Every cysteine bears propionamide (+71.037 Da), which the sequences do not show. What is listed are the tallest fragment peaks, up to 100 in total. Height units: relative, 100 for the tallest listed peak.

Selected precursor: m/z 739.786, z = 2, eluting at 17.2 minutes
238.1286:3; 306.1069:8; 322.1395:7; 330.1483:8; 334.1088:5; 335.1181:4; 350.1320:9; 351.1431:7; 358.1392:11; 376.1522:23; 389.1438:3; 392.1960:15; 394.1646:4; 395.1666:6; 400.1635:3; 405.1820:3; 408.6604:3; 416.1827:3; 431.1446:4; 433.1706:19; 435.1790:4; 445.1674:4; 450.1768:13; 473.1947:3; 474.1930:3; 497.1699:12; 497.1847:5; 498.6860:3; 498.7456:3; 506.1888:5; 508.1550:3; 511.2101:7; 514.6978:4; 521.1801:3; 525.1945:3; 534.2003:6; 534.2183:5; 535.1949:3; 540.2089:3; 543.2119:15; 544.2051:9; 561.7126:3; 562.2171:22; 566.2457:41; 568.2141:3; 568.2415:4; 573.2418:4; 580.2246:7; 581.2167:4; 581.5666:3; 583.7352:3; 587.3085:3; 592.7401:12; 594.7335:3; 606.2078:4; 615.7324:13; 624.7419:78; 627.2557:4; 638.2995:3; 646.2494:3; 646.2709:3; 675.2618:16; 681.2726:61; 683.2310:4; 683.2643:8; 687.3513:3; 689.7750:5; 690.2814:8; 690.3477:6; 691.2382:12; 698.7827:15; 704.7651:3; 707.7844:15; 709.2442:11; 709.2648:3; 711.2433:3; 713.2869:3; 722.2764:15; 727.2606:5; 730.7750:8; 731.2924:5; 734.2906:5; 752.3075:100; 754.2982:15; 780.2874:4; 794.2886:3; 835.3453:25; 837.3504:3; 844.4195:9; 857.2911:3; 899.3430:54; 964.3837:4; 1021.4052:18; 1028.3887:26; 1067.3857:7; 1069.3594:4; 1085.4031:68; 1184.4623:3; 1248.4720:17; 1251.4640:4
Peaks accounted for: y3 at 392.20, y4 at 566.25, y5 at 681.27, y6 at 752.31, y7 at 899.34, y7²⁺ at 450.18, y8 at 1028.39, y8²⁺ at 514.70, y9 at 1085.40, y9²⁺ at 543.21, y10 at 1248.47, y10²⁺ at 624.74, y11²⁺ at 675.26, b3 at 394.16, b5 at 580.22, b6 at 727.26, y6-H2O at 734.29, y7-CH4SO at 835.35, y8-CH4SO at 964.38, y8-NH3²⁺ at 506.19, y9-CH4SO at 1021.41, y9-H2O at 1067.39, y9-CH4SO²⁺ at 511.21, y9-H2O²⁺ at 534.20, y10-CH4SO²⁺ at 592.74, y10-H2O²⁺ at 615.73, b3-H2O at 376.15, b4-H2O at 433.17, b5-H2O at 562.22, b6-H2O at 709.24, b7-H2O at 780.29, b9-H2O at 1069.36, precursor-CH4SO²⁺ at 707.78, precursor-H2O²⁺ at 730.78, TYG internal at 322.14, GEM[Oxidation] internal at 334.11, YGEM[Oxidation] internal at 497.17, M[Oxidation]ADC internal at 508.16
Putative IDs:
#1 ETYGEM[Oxidation]ADCCAK [99%]
Mods: oxidation on M6; Explained intensity: 71%; Bonds covered: 9 of 11; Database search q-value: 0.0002; Protein: Albumin (ALB, P02768); Location: 106-117; Neutral mass: 1477.557 Da; Order not shown by the fragments: C10-K12

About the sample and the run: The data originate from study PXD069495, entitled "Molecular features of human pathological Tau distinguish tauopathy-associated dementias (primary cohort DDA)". The sample derives from Homo sapiens. Sample details: material: cerebral cortex; clinical group: Alzheimer disease; extract: sarkosyl-insoluble fraction. The proteins underwent trypsin digestion. The data come from timsTOF Pro.